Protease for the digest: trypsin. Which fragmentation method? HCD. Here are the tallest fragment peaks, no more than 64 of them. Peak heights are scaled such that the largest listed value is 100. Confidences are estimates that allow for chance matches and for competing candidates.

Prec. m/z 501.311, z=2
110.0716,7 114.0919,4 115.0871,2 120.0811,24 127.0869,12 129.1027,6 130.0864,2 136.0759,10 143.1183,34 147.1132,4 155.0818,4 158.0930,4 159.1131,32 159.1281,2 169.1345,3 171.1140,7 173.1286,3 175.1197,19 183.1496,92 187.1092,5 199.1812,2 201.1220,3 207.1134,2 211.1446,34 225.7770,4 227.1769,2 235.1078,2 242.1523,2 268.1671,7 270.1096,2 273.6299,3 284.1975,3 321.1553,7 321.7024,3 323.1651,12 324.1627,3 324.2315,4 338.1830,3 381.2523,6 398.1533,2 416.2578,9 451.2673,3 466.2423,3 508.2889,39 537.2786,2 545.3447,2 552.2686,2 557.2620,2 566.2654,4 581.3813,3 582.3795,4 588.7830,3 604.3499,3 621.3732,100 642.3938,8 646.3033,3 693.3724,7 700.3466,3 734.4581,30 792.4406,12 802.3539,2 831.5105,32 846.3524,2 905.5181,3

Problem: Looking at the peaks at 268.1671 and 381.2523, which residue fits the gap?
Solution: The peaks are 113.0852 apart, matching leucine or isoleucine (L/I) with residue mass 113.0841.

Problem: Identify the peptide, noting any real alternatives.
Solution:
1. GLPILGIYR [0.99]

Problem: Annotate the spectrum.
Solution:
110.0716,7 [?] 114.0919,4 [?] 115.0871,2 [?] 120.0811,24 [?] 127.0869,12 [?] 129.1027,6 [?] 130.0864,2 [?] 136.0759,10 [immonium Y] 143.1183,34 [a2] 147.1132,4 [?] 155.0818,4 [?] 158.0930,4 [y1-NH3] 159.1131,32 [?] 159.1281,2 [?] 169.1345,3 [?] 171.1140,7 [b2] 173.1286,3 [?] 175.1197,19 [y1] 183.1496,92 [int LP-CO] 187.1092,5 [?] 199.1812,2 [int IL-CO] 201.1220,3 [?] 207.1134,2 [?] 211.1446,34 [int LP] 225.7770,4 [?] 227.1769,2 [int IL] 235.1078,2 [?] 242.1523,2 [?] 268.1671,7 [b3] 270.1096,2 [?] 273.6299,3 [?] 284.1975,3 [int ILG] 321.1553,7 [y2-NH3] 321.7024,3 [?] 323.1651,12 [?] 324.1627,3 [?] 324.2315,4 [int LPI] 338.1830,3 [y2] 381.2523,6 [b4] 398.1533,2 [?] 416.2578,9 [y7²⁺] 451.2673,3 [y3] 466.2423,3 [?] 508.2889,39 [y4] 537.2786,2 [?] 545.3447,2 [?] 552.2686,2 [?] 557.2620,2 [?] 566.2654,4 [?] 581.3813,3 [?] 582.3795,4 [?] 588.7830,3 [?] 604.3499,3 [y5-NH3] 621.3732,100 [y5] 642.3938,8 [?] 646.3033,3 [?] 693.3724,7 [?] 700.3466,3 [?] 734.4581,30 [y6] 792.4406,12 [?] 802.3539,2 [?] 831.5105,32 [y7] 846.3524,2 [?] 905.5181,3 [?]